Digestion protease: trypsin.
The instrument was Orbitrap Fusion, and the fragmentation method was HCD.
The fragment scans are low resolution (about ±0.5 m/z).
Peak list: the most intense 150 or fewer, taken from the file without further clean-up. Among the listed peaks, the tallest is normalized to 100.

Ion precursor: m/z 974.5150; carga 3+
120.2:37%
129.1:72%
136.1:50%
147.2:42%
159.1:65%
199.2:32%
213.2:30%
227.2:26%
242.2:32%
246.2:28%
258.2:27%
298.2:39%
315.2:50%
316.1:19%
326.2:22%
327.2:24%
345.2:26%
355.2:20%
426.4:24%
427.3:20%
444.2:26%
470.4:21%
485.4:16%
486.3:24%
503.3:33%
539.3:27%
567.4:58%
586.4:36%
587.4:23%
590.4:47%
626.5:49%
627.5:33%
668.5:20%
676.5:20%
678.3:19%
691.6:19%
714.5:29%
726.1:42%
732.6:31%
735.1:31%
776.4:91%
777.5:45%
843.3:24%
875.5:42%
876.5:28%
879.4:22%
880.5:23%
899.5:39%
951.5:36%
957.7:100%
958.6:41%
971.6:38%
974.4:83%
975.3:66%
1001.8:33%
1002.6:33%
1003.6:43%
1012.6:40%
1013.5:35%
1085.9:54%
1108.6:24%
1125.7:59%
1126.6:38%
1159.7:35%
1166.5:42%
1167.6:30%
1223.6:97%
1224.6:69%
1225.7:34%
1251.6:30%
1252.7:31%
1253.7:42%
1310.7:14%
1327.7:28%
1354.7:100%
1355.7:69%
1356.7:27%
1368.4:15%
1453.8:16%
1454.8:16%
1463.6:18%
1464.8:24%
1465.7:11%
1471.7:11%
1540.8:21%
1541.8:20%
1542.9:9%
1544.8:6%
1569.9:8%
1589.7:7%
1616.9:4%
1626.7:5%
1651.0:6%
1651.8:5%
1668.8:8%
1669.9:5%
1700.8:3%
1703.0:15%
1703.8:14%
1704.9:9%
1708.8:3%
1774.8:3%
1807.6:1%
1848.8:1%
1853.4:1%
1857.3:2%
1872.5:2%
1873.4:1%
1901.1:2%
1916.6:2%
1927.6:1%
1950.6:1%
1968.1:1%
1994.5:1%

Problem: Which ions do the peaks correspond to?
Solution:
147.2	y1 +K
246.2	y2 +V
345.2	y3 +V
503.3	y5 +SA
590.4	y6 +S
776.4	y7 +W
875.5	y8 +V
1003.6	y9 +Q
1223.6	y11 +GY
1354.7	y12 +M
678.3	y12 2+
1453.8	y13 +V
1540.8	y14 +S
1668.8	y15 +Q
1368.4	y24 2+
315.2	b2 +WQ
444.2	b3 +E
1012.6	b8
1125.7	b9 +L
691.6	b11 2+ +QQ
735.1	b12 2+ +S
129.1	y1-H2O
327.2	y3-H2O
485.4	y5-H2O
486.3	y5-NH3
1108.6	b9-NH3
726.1	b12-H2O 2+
1166.5	y10 or b19 2+
1253.7	b10 or b21 2+
136.1	immonium Y
159.1	immonium W
777.5	y7 isotope
876.5	y8 isotope
1126.6	b9 isotope
1224.6	y11 isotope
1355.7	y12 isotope
1454.8	y13 isotope
1541.8	y14 isotope
1669.9	y15 isotope

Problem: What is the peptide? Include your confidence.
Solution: WQEVKEVLLQQSVMGYQVWSSAVVK
Probability correct: 99%

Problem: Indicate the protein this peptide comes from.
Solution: Conserved oligomeric Golgi complex subunit 1 (COG1, Q8WTW3), residues 667 to 691.